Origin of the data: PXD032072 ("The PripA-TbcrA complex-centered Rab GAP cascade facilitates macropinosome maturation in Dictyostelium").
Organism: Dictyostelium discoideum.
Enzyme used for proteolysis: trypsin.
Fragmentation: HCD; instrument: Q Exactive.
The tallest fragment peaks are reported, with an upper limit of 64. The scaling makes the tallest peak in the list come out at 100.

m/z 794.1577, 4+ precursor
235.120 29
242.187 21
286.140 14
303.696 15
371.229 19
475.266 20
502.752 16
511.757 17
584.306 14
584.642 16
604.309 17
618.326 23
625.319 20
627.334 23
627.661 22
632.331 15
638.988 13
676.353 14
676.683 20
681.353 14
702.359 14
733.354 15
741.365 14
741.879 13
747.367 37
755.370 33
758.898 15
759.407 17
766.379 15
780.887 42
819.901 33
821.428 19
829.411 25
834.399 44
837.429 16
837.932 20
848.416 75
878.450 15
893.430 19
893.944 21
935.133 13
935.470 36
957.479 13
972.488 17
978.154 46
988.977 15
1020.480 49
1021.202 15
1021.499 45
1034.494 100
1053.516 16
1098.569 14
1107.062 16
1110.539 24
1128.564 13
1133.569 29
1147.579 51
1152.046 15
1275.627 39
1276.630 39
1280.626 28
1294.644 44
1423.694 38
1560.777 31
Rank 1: IKELESSRPVETFPHEFLWTE[Methyl]EVNSR - 0.20; or IKELESSRPVETFPHEFLWTEE[Methyl]VNSR - 0.15
Measured neutral mass: 3172.602 Da
Peak annotations for the leading candidate: 235.120 -> int. PH, 242.187 -> b2, 371.229 -> b3, 475.266 -> y4, 584.306 -> b15³⁺, 584.642 -> b15³⁺ 13C, 604.309 -> y5, 627.334 -> b16³⁺, 676.353 -> b17³⁺, 676.683 -> b17³⁺ 13C, 747.367 -> y6, 758.898 -> b13²⁺, 780.887 -> y12²⁺, 829.411 -> y13²⁺, 848.416 -> y7, 893.944 -> y14-H2O²⁺, 935.133 -> y23³⁺, 935.470 -> y23³⁺ 13C, 978.154 -> y24³⁺, 1034.494 -> y8, 1107.062 -> y18-H2O²⁺, 1147.579 -> y9, 1276.630 -> y10-H2O, 1294.644 -> y10, 1423.694 -> y11, 1560.777 -> y12